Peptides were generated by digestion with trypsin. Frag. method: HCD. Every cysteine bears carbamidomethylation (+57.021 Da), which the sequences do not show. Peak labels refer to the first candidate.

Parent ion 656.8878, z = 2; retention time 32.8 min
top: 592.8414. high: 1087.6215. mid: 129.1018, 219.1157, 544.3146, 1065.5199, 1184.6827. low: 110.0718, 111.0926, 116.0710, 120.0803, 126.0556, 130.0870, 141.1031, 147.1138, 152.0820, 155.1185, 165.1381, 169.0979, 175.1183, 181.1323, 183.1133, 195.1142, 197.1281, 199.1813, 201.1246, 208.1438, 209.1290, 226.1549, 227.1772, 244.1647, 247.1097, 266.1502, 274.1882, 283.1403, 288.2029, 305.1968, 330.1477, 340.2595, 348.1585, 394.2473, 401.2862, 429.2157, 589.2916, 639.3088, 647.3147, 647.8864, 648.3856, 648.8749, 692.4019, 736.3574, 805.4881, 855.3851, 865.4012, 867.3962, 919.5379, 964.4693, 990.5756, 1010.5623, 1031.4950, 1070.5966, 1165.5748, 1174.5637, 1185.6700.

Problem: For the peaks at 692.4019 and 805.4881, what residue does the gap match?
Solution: Gap: 113.0862 | Match: leucine or isoleucine (L/I) | Residue mass: 113.0841

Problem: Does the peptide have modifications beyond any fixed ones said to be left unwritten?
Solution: No, there is none to report.

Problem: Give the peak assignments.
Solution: y1 (175.12) | y2 (288.20) | y3 (401.29) | y5 (692.40) | y6 (805.49) | y7 (919.54) | y8 (990.58) | y9 (1087.62) | y9++ (544.31) | y10 (1184.68) | y10++ (592.84) | b2 (226.15) | b4 (394.25) | y9-NH3 (1070.60) | b2-H2O (208.14) | b2-NH3 (209.13) | b3-H2O (305.20) | precursor-H2O++ (647.89) | PA-CO internal (141.10) | PA internal (169.10) | PP internal (195.11) | II-CO internal (199.18) | II internal (227.18) | PPA internal (266.15) | PAN internal (283.14) | precursor-H2O++ iso1 (648.39)

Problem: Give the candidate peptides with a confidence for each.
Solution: KPPANLYQIIR
Confidence: 99%

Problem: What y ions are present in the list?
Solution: y1, y2, y3, y5, y6, y7, y8, y9 and y10.

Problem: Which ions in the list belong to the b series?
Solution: b2 and b4.

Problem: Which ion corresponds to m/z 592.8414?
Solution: The identity of the m/z 592.8414 peak is y10++: the last 10 residues (PPANLYQIIR), charge 2+.

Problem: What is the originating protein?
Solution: Calpain-8 (CAPN8, A6NHC0), residues 219 to 229.